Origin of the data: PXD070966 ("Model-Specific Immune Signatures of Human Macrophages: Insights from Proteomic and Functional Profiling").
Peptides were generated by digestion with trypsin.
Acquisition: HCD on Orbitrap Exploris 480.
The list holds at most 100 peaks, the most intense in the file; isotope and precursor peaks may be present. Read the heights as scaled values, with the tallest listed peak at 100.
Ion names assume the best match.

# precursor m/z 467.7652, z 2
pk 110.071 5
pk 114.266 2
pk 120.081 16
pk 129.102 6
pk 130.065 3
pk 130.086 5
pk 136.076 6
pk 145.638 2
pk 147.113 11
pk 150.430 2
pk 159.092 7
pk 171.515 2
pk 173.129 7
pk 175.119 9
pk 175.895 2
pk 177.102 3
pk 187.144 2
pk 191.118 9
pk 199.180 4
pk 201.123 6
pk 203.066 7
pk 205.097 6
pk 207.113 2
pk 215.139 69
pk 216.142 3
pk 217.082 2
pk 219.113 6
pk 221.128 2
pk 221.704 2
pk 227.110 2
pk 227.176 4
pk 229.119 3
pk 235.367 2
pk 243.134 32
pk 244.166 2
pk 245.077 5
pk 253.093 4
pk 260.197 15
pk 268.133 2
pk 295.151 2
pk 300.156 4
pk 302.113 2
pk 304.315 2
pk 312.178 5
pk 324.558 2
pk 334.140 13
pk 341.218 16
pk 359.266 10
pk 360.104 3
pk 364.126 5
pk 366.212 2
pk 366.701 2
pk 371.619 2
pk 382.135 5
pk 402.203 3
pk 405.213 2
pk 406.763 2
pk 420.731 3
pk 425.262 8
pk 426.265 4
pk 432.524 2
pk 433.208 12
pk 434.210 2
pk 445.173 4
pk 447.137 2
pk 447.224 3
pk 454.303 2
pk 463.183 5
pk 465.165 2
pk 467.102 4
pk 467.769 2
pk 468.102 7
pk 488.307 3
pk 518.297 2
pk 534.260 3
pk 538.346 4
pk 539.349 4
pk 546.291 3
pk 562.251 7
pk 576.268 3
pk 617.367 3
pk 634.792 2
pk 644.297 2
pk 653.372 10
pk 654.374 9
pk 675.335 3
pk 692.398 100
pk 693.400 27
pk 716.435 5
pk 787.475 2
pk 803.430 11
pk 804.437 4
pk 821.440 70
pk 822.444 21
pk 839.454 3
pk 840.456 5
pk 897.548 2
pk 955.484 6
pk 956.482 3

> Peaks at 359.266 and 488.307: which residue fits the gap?
The peaks are 129.041 apart, matching glutamate (E) with residue mass 129.043.

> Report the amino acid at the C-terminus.
Lysine, i.e. K.

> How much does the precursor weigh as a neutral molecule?
Result 933.516 Da; calc: (m/z − 1.00728) × 2.

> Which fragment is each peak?
147.113  y1
260.197  y2
359.266  y3
488.307  y4
692.398  y6
821.440  y7
243.134  b2
300.156  b3
447.224  b4
576.268  b5
675.335  b6
129.102  y1-H2O
130.086  y1-NH3
617.367  y5-H2O
803.430  y7-H2O
215.139  a2
467.769  parent^2
177.102  int. GF-CO
205.097  int. GF
229.119  int. EV
334.140  int. EGF
433.208  int. GFEV
463.183  int. EGFE
120.081  F immonium
216.142  a2 M+1
434.210  int. GFEV M+1
693.400  y6 M+1
804.437  y7-H2O M+1
822.444  y7 M+1

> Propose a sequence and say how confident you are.
IEGFEVLK
P(correct): 0.99
Another precursor seems to contribute: ISDEDWDIIHR, charge 3, m/z 466.89; its peaks: y1 175.119, b2 201.123, y2 312.178, y3 425.262, y4 538.346, y5 653.372, y6 839.454